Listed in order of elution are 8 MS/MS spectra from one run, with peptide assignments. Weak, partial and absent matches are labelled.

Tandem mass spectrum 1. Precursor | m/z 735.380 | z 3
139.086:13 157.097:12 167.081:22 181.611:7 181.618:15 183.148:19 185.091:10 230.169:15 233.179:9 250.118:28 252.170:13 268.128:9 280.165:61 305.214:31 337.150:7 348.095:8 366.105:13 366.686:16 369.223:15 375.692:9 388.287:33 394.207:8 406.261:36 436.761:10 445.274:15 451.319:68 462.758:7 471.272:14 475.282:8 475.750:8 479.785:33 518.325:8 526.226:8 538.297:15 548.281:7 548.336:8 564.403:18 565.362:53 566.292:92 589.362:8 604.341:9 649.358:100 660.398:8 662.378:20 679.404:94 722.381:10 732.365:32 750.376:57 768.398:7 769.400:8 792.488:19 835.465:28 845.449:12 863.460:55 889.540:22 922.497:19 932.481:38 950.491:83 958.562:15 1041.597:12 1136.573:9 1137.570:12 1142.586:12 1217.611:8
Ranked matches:
1. [TMTpro]-TC[Carbamidomethyl]PSLSPTS[Phospho]PLNNK[TMTpro] (confidence 0.98)
Mods: a TMTpro tag on the N-terminus, carbamidomethylation on C2, phosphorylation on S9 and a TMTpro tag on K14; Monoisotopic mass: 2203.1205 Da; From protein: E3 SUMO-protein ligase PIAS1 (PIAS1, O75925); Position in protein: 480-493; Measured neutral mass: 2203.118 Da
Peak identities:
139.086 13 unknown
157.097 12 int(PS-CO)
167.081 22 int(PS-H2O)
181.611 7 unknown
181.618 15 unknown
183.148 19 unknown
185.091 10 int(PS)
230.169 15 unknown
233.179 9 unknown
250.118 28 unknown
252.170 13 unknown
268.128 9 unknown
280.165 61 unknown
305.214 31 whole tag
337.150 7 unknown
348.095 8 int(PTS[Phospho]-H2O)
366.105 13 int(PTS[Phospho])
366.686 16 unknown
369.223 15 unknown
375.692 9 unknown
388.287 33 unknown
394.207 8 unknown
406.261 36 b1
436.761 10 y5-NH3++
445.274 15 y5++
451.319 68 y1
462.758 7 unknown
471.272 14 unknown
475.282 8 unknown
475.750 8 unknown
479.785 33 y6-H3PO4++
518.325 8 unknown
526.226 8 unknown
538.297 15 a2
548.281 7 b2-H2O
548.336 8 y2-NH3
564.403 18 unknown
565.362 53 y2
566.292 92 b2
589.362 8 unknown
604.341 9 unknown
649.358 100 unknown
660.398 8 unknown
662.378 20 y3-NH3
679.404 94 y3
722.381 10 a4
732.365 32 b4-H2O
750.376 57 b4
768.398 7 unknown
769.400 8 unknown
792.488 19 y4
835.465 28 a5
845.449 12 b5-H2O
863.460 55 b5
889.540 22 y5
922.497 19 a6
932.481 38 b6-H2O
950.491 83 b6
958.562 15 y6-H3PO4
1041.597 12 unknown
1136.573 9 unknown
1137.570 12 unknown
1142.586 12 unknown
1217.611 8 b9-H3PO4

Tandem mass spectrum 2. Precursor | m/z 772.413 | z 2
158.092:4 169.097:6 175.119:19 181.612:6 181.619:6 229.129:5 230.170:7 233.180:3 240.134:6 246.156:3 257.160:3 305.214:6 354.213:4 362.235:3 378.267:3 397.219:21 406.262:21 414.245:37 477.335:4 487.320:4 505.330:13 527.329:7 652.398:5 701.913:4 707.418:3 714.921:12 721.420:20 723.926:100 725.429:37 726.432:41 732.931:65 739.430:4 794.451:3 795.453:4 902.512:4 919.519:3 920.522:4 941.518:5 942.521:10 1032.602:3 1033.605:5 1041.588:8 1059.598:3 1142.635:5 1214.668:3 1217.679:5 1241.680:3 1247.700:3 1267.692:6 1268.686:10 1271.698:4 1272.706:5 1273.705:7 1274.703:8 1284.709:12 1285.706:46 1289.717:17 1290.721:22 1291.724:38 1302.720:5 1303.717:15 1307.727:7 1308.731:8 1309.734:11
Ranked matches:
1. [TMTpro]-TVFS[Phospho]PTLPAAR (confidence 0.95)
Mods: a TMTpro tag on the N-terminus and phosphorylation on S4; Monoisotopic mass: 1542.8132 Da; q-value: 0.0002; From protein: Zinc finger CCCH-type antiviral protein 1 (ZC3HAV1, Q7Z2W4); Position in protein: 375-385; Measured neutral mass: 1542.811 Da
Peak identities:
158.092 4 y1-NH3
169.097 6 unknown
175.119 19 y1
181.612 6 unknown
181.619 6 unknown
229.129 5 y2-NH3
230.170 7 unknown
233.180 3 unknown
240.134 6 int(PAA)
246.156 3 y2
257.160 3 unknown
305.214 6 whole tag
354.213 4 y7-H2O++
362.235 3 unknown
378.267 3 a1
397.219 21 y4-NH3
406.262 21 b1
414.245 37 y4
477.335 4 a2
487.320 4 b2-H2O
505.330 13 b2
527.329 7 y5
652.398 5 b3
701.913 4 unknown
707.418 3 y7-H2O
714.921 12 unknown
721.420 20 b4-H3PO4
723.926 100 unknown
725.429 37 y7
726.432 41 unknown
732.931 65 unknown
739.430 4 unknown
794.451 3 y8-H3PO4
795.453 4 unknown
902.512 4 unknown
919.519 3 b6-H3PO4
920.522 4 unknown
941.518 5 y9-H3PO4
942.521 10 unknown
1032.602 3 b7-H3PO4
1033.605 5 unknown
1041.588 8 unknown
1059.598 3 unknown
1142.635 5 unknown
1214.668 3 unknown
1217.679 5 unknown
1241.680 3 unknown
1247.700 3 unknown
1267.692 6 unknown
1268.686 10 unknown
1271.698 4 unknown
1272.706 5 unknown
1273.705 7 unknown
1274.703 8 unknown
1284.709 12 unknown
1285.706 46 unknown
1289.717 17 unknown
1290.721 22 unknown
1291.724 38 unknown
1302.720 5 unknown
1303.717 15 unknown
1307.727 7 unknown
1308.731 8 unknown
1309.734 11 unknown

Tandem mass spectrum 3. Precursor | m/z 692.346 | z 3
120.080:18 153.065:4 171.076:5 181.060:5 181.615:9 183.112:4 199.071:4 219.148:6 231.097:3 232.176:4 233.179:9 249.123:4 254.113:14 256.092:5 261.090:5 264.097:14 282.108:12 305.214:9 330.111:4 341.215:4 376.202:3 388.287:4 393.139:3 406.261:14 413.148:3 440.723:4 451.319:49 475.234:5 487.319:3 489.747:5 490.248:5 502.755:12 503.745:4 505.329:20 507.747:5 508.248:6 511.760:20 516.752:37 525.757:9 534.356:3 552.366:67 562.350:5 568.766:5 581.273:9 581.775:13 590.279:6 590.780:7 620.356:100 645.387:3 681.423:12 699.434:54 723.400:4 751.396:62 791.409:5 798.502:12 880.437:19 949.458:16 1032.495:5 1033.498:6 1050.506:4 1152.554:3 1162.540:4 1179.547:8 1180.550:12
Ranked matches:
1. [TMTpro]-TVDMES[Phospho]TEVFTK[TMTpro] (confidence 0.98)
Mods: a TMTpro tag on the N-terminus, phosphorylation on S6 and a TMTpro tag on K12; Monoisotopic mass: 2074.0191 Da; From protein: Alpha-S2-casein (CSN1S2, P02663); Position in protein: 153-164; Measured neutral mass: 2074.016 Da
Peak identities:
120.080 18 imm(F)
153.065 4 unknown
171.076 5 unknown
181.060 5 unknown
181.615 9 unknown
183.112 4 unknown
199.071 4 unknown
219.148 6 unknown
231.097 3 int(TE)
232.176 4 unknown
233.179 9 unknown
249.123 4 int(FT)
254.113 14 unknown
256.092 5 unknown
261.090 5 int(ME)
264.097 14 unknown
282.108 12 unknown
305.214 9 whole tag
330.111 4 unknown
341.215 4 y3-H2O++
376.202 3 unknown
388.287 4 unknown
393.139 3 unknown
406.261 14 b1
413.148 3 unknown
440.723 4 unknown
451.319 49 y1
475.234 5 unknown
487.319 3 b2-H2O
489.747 5 unknown
490.248 5 unknown
502.755 12 unknown
503.745 4 unknown
505.329 20 b2
507.747 5 unknown
508.248 6 unknown
511.760 20 unknown
516.752 37 unknown
525.757 9 unknown
534.356 3 y2-H2O
552.366 67 y2
562.350 5 unknown
568.766 5 unknown
581.273 9 unknown
581.775 13 unknown
590.279 6 unknown
590.780 7 unknown
620.356 100 b3
645.387 3 unknown
681.423 12 y3-H2O
699.434 54 y3
723.400 4 a4
751.396 62 b4
791.409 5 unknown
798.502 12 y4
880.437 19 b5
949.458 16 b6-H3PO4
1032.495 5 unknown
1033.498 6 unknown
1050.506 4 b7-H3PO4
1152.554 3 unknown
1162.540 4 unknown
1179.547 8 b8-H3PO4
1180.550 12 b8-H3PO4 isotope

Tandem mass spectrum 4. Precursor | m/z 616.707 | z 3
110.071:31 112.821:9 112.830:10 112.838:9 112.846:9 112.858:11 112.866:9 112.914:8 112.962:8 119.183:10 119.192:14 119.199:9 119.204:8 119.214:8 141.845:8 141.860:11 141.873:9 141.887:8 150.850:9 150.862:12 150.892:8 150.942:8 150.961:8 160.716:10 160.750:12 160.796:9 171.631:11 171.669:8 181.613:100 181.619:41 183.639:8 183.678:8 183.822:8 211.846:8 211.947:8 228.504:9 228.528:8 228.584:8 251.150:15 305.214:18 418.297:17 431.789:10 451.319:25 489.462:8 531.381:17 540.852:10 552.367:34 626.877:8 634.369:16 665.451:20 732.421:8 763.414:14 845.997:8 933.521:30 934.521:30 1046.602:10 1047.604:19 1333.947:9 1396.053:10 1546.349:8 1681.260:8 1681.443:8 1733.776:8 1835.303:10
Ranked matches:
1. [TMTpro]-TLDELGIHLTK[TMTpro] (confidence 0.98)
Mods: a TMTpro tag on the N-terminus and a TMTpro tag on K11; Monoisotopic mass: 1847.1013 Da; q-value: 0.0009; From protein: 116 kDa U5 small nuclear ribonucleoprotein component (EFTUD2, Q15029); Position in protein: 395-405; Measured neutral mass: 1847.099 Da
Peak identities:
110.071 31 imm(H)
112.821 9 unknown
112.830 10 unknown
112.838 9 unknown
112.846 9 unknown
112.858 11 unknown
112.866 9 unknown
112.914 8 unknown
112.962 8 unknown
119.183 10 unknown
119.192 14 unknown
119.199 9 unknown
119.204 8 unknown
119.214 8 unknown
141.845 8 unknown
141.860 11 unknown
141.873 9 unknown
141.887 8 unknown
150.850 9 unknown
150.862 12 unknown
150.892 8 unknown
150.942 8 unknown
150.961 8 unknown
160.716 10 unknown
160.750 12 unknown
160.796 9 unknown
171.631 11 unknown
171.669 8 unknown
181.613 100 unknown
181.619 41 unknown
183.639 8 unknown
183.678 8 unknown
183.822 8 unknown
211.846 8 unknown
211.947 8 unknown
228.504 9 unknown
228.528 8 unknown
228.584 8 unknown
251.150 15 unknown
305.214 18 whole tag
418.297 17 unknown
431.789 10 unknown
451.319 25 y1
489.462 8 unknown
531.381 17 unknown
540.852 10 unknown
552.367 34 y2
626.877 8 unknown
634.369 16 b3
665.451 20 y3
732.421 8 unknown
763.414 14 b4
845.997 8 unknown
933.521 30 b6
934.521 30 b6 isotope
1046.602 10 b7
1047.604 19 unknown
1333.947 9 unknown
1396.053 10 unknown
1546.349 8 unknown
1681.260 8 unknown
1681.443 8 unknown
1733.776 8 unknown
1835.303 10 unknown

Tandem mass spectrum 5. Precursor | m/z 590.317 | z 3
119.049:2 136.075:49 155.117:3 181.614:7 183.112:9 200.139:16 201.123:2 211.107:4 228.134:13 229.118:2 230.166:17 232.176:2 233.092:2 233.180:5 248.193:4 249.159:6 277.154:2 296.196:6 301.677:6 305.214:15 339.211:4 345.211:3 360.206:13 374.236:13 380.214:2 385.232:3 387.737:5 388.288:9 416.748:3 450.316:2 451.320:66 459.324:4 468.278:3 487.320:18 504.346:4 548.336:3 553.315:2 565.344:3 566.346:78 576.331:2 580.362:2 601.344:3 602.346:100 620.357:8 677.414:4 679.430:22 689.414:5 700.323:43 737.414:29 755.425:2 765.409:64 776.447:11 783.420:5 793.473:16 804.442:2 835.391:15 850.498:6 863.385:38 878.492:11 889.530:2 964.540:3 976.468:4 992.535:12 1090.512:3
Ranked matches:
1. [TMTpro]-S[Phospho]LDYLNLDK[TMTpro] (confidence 0.99)
Mods: a TMTpro tag on the N-terminus, phosphorylation on S1 and a TMTpro tag on K9; Monoisotopic mass: 1767.9305 Da; From protein: Macrophage immunometabolism regulator (MACIR, Q96GV9); Position in protein: 167-175; Measured neutral mass: 1767.929 Da
Peak identities:
119.049 2 unknown
136.075 49 imm(Y)
155.117 3 unknown
181.614 7 unknown
183.112 9 unknown
200.139 16 int(LN-CO)
201.123 2 int(LD-CO)
211.107 4 unknown
228.134 13 int(LN)
229.118 2 int(LD)
230.166 17 unknown
232.176 2 unknown
233.092 2 unknown
233.180 5 unknown
248.193 4 unknown
249.159 6 int(YL-CO)
277.154 2 int(YL)
296.196 6 unknown
301.677 6 unknown
305.214 15 whole tag
339.211 4 unknown
345.211 3 unknown
360.206 13 unknown
374.236 13 unknown
380.214 2 unknown
385.232 3 unknown
387.737 5 unknown
388.288 9 unknown
416.748 3 unknown
450.316 2 unknown
451.320 66 y1
459.324 4 unknown
468.278 3 unknown
487.320 18 b2-H3PO4
504.346 4 unknown
548.336 3 y2-H2O
553.315 2 unknown
565.344 3 unknown
566.346 78 y2
576.331 2 unknown
580.362 2 unknown
601.344 3 unknown
602.346 100 b3-H3PO4
620.357 8 unknown
677.414 4 unknown
679.430 22 y3
689.414 5 unknown
700.323 43 b3
737.414 29 unknown
755.425 2 unknown
765.409 64 b4-H3PO4
776.447 11 y4-NH3
783.420 5 unknown
793.473 16 y4
804.442 2 unknown
835.391 15 a4
850.498 6 unknown
863.385 38 b4
878.492 11 b5-H3PO4
889.530 2 y5-NH3
964.540 3 unknown
976.468 4 b5
992.535 12 b6-H3PO4
1090.512 3 b6

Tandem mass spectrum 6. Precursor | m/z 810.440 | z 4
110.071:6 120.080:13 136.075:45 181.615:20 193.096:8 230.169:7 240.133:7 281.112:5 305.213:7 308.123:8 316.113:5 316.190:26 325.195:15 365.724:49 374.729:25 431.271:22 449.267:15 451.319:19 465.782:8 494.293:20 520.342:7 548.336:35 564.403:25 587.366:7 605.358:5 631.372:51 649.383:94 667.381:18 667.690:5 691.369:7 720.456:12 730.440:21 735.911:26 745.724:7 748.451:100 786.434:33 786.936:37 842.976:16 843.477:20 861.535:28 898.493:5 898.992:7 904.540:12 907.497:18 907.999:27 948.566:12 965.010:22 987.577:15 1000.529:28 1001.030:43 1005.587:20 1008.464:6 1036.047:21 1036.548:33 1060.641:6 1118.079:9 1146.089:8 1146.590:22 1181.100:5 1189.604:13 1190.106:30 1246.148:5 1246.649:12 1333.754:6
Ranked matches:
1. [TMTpro]-GSVTVLSGYAADEITHC[Carbamidomethyl]IRPQDIK[TMTpro] (confidence 0.99)
Mods: a TMTpro tag on the N-terminus, carbamidomethylation on C17 and a TMTpro tag on K24; Monoisotopic mass: 3237.7313 Da; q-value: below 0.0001; From protein: RNA demethylase ALKBH5 (ALKBH5, Q6P6C2); Position in protein: 251-274; Measured neutral mass: 3237.731 Da
Peak identities:
110.071 6 imm(H)
120.080 13 unknown
136.075 45 imm(Y)
181.615 20 unknown
193.096 8 unknown
230.169 7 unknown
240.133 7 unknown
281.112 5 unknown
305.213 7 whole tag
308.123 8 int(SGY)
316.113 5 int(ADE)
316.190 26 unknown
325.195 15 unknown
365.724 49 unknown
374.729 25 unknown
431.271 22 unknown
449.267 15 b2
451.319 19 y1
465.782 8 unknown
494.293 20 unknown
520.342 7 a3
548.336 35 b3
564.403 25 y2
587.366 7 y7++
605.358 5 unknown
631.372 51 b4-H2O
649.383 94 b4
667.381 18 y8++
667.690 5 unknown
691.369 7 unknown
720.456 12 a5
730.440 21 b5-H2O
735.911 26 y9++
745.724 7 unknown
748.451 100 b5
786.434 33 y10++
786.936 37 y10++ isotope
842.976 16 y11++
843.477 20 y11++ isotope
861.535 28 b6
898.493 5 y12-H2O++
898.992 7 y12-NH3++
904.540 12 y5
907.497 18 y12++
907.999 27 y12++ isotope
948.566 12 b7
965.010 22 y13++
987.577 15 b8-H2O
1000.529 28 y14++
1001.030 43 y14++ isotope
1005.587 20 b8
1008.464 6 unknown
1036.047 21 y15++
1036.548 33 y15++ isotope
1060.641 6 y6
1118.079 9 unknown
1146.089 8 y17++
1146.590 22 unknown
1181.100 5 y18-NH3++
1189.604 13 y18++
1190.106 30 y18++ isotope
1246.148 5 y19++
1246.649 12 y19++ isotope
1333.754 6 y8

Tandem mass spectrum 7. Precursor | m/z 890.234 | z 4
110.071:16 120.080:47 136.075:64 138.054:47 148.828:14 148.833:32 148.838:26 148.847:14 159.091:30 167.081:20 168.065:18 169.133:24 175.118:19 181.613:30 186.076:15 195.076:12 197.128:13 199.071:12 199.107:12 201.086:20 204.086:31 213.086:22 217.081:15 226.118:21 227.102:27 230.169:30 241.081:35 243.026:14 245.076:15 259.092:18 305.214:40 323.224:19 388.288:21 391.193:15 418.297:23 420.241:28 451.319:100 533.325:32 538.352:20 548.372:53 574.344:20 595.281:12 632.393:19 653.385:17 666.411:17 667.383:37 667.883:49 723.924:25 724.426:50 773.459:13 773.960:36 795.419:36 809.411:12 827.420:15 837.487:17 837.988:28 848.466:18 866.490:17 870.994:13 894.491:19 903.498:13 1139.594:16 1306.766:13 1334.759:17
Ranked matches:
1. [TMTpro]-LIRPEYAWIVQPVSGAVYDRPGAS[Phospho]PK[TMTpro] (confidence 0.50)
2. [TMTpro]-LIRPEYAWIVQPVSGAVY[Phospho]DRPGASPK[TMTpro] (confidence 0.25)
3. [TMTpro]-LIRPEYAWIVQPVS[Phospho]GAVYDRPGASPK[TMTpro] (confidence 0.15)
The fragments leave the site open.
From protein: Nuclear pore complex protein Nup160 (NUP160, Q12769); Position in protein: 1134-1159; Measured neutral mass: 3556.907 Da
Peak identities for the first candidate:
110.071 16 unknown
120.080 47 unknown
136.075 64 imm(Y)
138.054 47 unknown
148.828 14 unknown
148.833 32 unknown
148.838 26 unknown
148.847 14 unknown
159.091 30 imm(W)
167.081 20 unknown
168.065 18 unknown
169.133 24 unknown
175.118 19 unknown
181.613 30 unknown
186.076 15 unknown
195.076 12 unknown
197.128 13 unknown
199.071 12 unknown
199.107 12 unknown
201.086 20 unknown
204.086 31 unknown
213.086 22 unknown
217.081 15 unknown
226.118 21 int(PGA)
227.102 27 unknown
230.169 30 unknown
241.081 35 unknown
243.026 14 unknown
245.076 15 unknown
259.092 18 unknown
305.214 40 whole tag
323.224 19 unknown
388.288 21 unknown
391.193 15 unknown
418.297 23 b1
420.241 28 unknown
451.319 100 y1
533.325 32 unknown
538.352 20 unknown
548.372 53 y2
574.344 20 b7++
595.281 12 unknown
632.393 19 unknown
653.385 17 unknown
666.411 17 unknown
667.383 37 b8++
667.883 49 b8++ isotope
723.924 25 b9++
724.426 50 unknown
773.459 13 b10++
773.960 36 unknown
795.419 36 unknown
809.411 12 unknown
827.420 15 unknown
837.487 17 b11++
837.988 28 b11++ isotope
848.466 18 unknown
866.490 17 unknown
870.994 13 unknown
894.491 19 unknown
903.498 13 unknown
1139.594 16 unknown
1306.766 13 unknown
1334.759 17 unknown

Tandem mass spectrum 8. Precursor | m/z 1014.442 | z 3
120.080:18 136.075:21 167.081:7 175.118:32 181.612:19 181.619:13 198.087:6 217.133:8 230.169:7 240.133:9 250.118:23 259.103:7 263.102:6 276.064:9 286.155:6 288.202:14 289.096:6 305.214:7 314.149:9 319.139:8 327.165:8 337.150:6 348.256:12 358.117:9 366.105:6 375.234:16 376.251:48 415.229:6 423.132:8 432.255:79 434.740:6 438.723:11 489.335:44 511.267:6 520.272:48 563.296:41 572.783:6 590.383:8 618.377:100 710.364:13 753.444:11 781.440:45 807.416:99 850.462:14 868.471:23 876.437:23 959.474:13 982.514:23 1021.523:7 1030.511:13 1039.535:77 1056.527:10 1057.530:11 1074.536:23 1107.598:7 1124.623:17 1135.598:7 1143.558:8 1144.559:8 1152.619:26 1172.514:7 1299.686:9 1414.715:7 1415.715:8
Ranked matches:
1. [TMTpro]-ALEYSNGIFDC[Carbamidomethyl]QS[Phospho]PTS[Phospho]PFMGSLR (confidence 0.98)
Mods: a TMTpro tag on the N-terminus, carbamidomethylation on C11, phosphorylation on S13 and phosphorylation on S16; Monoisotopic mass: 3040.3074 Da; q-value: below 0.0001; From protein: Liprin-beta-1 (PPFIBP1, Q86W92); Position in protein: 25-47; Measured neutral mass: 3040.304 Da
Peak identities:
120.080 18 imm(F)
136.075 21 imm(Y)
167.081 7 unknown
175.118 32 y1
181.612 19 unknown
181.619 13 unknown
198.087 6 unknown
217.133 8 unknown
230.169 7 unknown
240.133 9 unknown
250.118 23 unknown
259.103 7 int(SNG)
263.102 6 int(FD)
276.064 9 int(DC[Carbamidomethyl])
286.155 6 unknown
288.202 14 y2
289.096 6 int(C[Carbamidomethyl]Q)
305.214 7 whole tag
314.149 9 unknown
319.139 8 unknown
327.165 8 unknown
337.150 6 unknown
348.256 12 a1
358.117 9 unknown
366.105 6 int(S[Phospho]PT)
375.234 16 y3
376.251 48 b1
415.229 6 y4-NH3
423.132 8 int(FDC[Carbamidomethyl])
432.255 79 y4
434.740 6 unknown
438.723 11 y8-H3PO4++
489.335 44 b2
511.267 6 unknown
520.272 48 unknown
563.296 41 y5
572.783 6 unknown
590.383 8 a3
618.377 100 b3
710.364 13 y6
753.444 11 a4
781.440 45 b4
807.416 99 y7
850.462 14 b5-H2O
868.471 23 b5
876.437 23 y8-H3PO4
959.474 13 unknown
982.514 23 b6
1021.523 7 b7-H2O
1030.511 13 unknown
1039.535 77 b7
1056.527 10 unknown
1057.530 11 unknown
1074.536 23 y10-H3PO4
1107.598 7 unknown
1124.623 17 a8
1135.598 7 b8-NH3
1143.558 8 unknown
1144.559 8 unknown
1152.619 26 b8
1172.514 7 y10
1299.686 9 b9
1414.715 7 b10
1415.715 8 b10 isotope

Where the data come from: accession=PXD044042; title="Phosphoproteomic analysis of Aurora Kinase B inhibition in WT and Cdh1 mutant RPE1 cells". The sample material stems from Homo sapiens. The study asks how inhibition of Aurora kinase B with barasertib changes protein phosphorylation in wild-type and Cdh1 mutant RPE1 cells. Conditions were multiplexed with TMT16 labelling, and phosphopeptides were enriched and analysed; both runs hold the pooled labelled mix. Conditions of this sample: strain: RPE1; material: cells; tmt mix: wild type and Cdh1 mutant, barasertib and untreated. Enzyme: trypsin. The mass spectrometer used was Orbitrap Eclipse, with HCD as the fragmentation method.